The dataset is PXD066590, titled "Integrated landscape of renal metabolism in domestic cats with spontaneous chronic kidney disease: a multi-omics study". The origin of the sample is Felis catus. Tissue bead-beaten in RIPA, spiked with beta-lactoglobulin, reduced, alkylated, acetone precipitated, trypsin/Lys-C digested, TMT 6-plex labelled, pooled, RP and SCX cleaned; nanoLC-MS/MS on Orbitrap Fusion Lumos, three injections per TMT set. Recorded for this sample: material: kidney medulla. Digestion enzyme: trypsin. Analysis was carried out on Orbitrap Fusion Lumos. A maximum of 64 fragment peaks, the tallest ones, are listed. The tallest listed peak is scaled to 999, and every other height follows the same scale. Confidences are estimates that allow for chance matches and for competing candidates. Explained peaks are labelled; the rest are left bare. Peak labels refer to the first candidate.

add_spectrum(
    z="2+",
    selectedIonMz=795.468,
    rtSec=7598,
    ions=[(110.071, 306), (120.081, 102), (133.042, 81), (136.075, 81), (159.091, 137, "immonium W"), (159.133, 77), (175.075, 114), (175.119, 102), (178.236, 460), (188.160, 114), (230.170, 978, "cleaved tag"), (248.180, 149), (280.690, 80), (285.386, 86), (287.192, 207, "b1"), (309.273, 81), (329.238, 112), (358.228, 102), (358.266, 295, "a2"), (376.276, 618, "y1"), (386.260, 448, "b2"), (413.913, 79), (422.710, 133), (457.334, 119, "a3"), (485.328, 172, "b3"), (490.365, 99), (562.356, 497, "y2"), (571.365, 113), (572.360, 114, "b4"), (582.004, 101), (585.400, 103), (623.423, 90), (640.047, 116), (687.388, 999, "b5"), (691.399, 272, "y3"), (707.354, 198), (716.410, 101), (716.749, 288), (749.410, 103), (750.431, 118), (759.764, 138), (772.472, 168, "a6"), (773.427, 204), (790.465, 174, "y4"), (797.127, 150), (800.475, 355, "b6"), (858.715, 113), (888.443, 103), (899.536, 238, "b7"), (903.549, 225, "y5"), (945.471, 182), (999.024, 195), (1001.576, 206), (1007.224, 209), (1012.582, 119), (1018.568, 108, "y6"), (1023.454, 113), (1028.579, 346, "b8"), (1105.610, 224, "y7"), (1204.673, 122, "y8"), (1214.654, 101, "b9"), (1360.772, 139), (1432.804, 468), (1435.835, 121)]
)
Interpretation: [TMT6plex]-GVVSDIVEWK[TMT6plex], 0.99
Modified residues: a TMT 6/10/11-plex tag on the N-terminus and a TMT 6/10/11-plex tag on K10; Formula: C68[13C]8H122N14[15N]2O20; Calculated monoisotopic mass: 1588.9230 Da; Intensity explained: 53%; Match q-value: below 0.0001; From protein: acetyl-CoA carboxylase (ACACB, A0ABI8AE72); Residues: 2309-2318; Taxon: Felis catus; Observed mass: 1588.921 Da; Residues the ladder does not order: none